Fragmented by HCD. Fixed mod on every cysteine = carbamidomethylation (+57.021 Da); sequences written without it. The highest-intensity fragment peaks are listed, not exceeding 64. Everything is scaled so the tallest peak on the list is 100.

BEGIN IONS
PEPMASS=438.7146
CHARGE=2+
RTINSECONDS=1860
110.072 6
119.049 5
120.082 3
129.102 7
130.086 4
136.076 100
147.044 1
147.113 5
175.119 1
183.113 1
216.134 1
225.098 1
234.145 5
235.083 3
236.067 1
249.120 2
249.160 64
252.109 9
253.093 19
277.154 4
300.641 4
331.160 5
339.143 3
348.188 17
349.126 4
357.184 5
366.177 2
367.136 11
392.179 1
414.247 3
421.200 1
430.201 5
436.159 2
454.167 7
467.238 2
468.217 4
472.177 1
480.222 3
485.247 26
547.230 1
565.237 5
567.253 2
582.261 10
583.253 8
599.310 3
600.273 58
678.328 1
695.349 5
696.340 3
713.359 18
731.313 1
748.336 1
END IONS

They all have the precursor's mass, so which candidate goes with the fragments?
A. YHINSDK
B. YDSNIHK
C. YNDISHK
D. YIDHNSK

Answer: D
Per candidate, the matched b and y ions number 3 for A, 3 for B, 4 for C and 10 for D.

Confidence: 99%
Peaks accounted for: 147.113 (y1); 234.145 (y2); 348.188 (y3); 485.247 (y4); 600.273 (y5); 300.641 (y5 2+); 713.359 (y6); 357.184 (y6 2+); 277.154 (b2); 392.179 (b3); 129.102 (y1-H2O); 130.086 (y1-NH3); 216.134 (y2-H2O); 331.160 (y3-NH3); 467.238 (y4-H2O); 468.217 (y4-NH3); 582.261 (y5-H2O); 583.253 (y5-NH3); 695.349 (y6-H2O); 249.160 (a2); 430.201 (prec-NH3 2+); 225.098 (DH-CO internal); 252.109 (HN internal); 253.093 (DH internal); 339.143 (HNS internal); 366.177 (IDH internal); 367.136 (DHN internal); 454.167 (DHNS internal); 480.222 (IDHN internal); 110.072 (H immonium); 136.076 (Y immonium)